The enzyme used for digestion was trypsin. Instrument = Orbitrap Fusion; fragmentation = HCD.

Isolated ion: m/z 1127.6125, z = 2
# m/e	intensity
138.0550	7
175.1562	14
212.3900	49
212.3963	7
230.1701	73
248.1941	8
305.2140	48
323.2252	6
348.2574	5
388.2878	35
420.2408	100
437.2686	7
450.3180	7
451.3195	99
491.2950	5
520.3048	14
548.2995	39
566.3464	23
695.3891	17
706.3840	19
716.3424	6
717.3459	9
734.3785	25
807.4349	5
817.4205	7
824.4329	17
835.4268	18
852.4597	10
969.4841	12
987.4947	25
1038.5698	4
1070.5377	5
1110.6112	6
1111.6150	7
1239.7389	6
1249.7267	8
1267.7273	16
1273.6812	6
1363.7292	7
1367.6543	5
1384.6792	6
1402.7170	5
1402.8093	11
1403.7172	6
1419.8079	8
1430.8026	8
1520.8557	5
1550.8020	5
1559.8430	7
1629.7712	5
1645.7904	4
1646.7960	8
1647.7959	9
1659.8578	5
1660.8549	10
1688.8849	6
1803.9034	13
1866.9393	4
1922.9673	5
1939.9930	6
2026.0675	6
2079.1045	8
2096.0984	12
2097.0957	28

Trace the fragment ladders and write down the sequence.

Taking the precursor at m/z 1127.6125 with its charge of 2+, we get a neutral mass of 2253.210 Da.

y ladder as read from the C-terminus, with water plus a proton (19.018) as the base:
y1 451.3195: +432.3017 = K(+304.21)
y2 566.3464: +115.0269 = D
y3 695.3891: +129.0427 = E
y4 824.4329: +129.0438 = E
y5 987.4947: +163.0618 = Y
y6 1419.8079: +432.3132 = K(+304.21)
y7 1520.8557: +101.0478 = T
Subtracting the last y ion from MH+: 733.36 = a gap, not read here

The b ions, taken from the N-terminus, build up from a proton (1.007):
b1 420.2408: +419.2335 = D with the terminal +304.21
b2 548.2995: +128.0587 = Q
b3 734.3785: +186.0790 = W
b4 835.4268: +101.0483 = T
b5 1267.7273: +432.3005 = K(+304.21)
b6 1430.8026: +163.0753 = Y
b7 1559.8430: +129.0404 = E
b8 1688.8849: +129.0419 = E
b9 1803.9034: +115.0185 = D
Between the last b ion and the whole peptide (MH+ - H2O): 432.30 = K(+304.21)

[TMTpro]-DQWTK[TMTpro]YEEDK[TMTpro], calculated mass 2253.210 Da, is the peptide that was matched.

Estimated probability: 0.99
What each peak is: [(451.3195, "y1+"), (566.3464, "y2+"), (695.3891, "y3+"), (824.4329, "y4+"), (987.4947, "y5+"), (1419.8079, "y6+"), (1520.8557, "y7+"), (420.2408, "b1+"), (548.2995, "b2+"), (734.3785, "b3+"), (835.4268, "b4+"), (1267.7273, "b5+"), (1430.8026, "b6+"), (1559.8430, "b7+"), (1688.8849, "b8+"), (1803.9034, "b9+"), (969.4841, "y5-H2O+"), (717.3459, "b3-NH3+"), (817.4205, "b4-H2O+"), (1249.7267, "b5-H2O+"), (520.3048, "a2+"), (706.3840, "a3+"), (807.4349, "a4+"), (1239.7389, "a5+"), (305.2140, "tag ion")]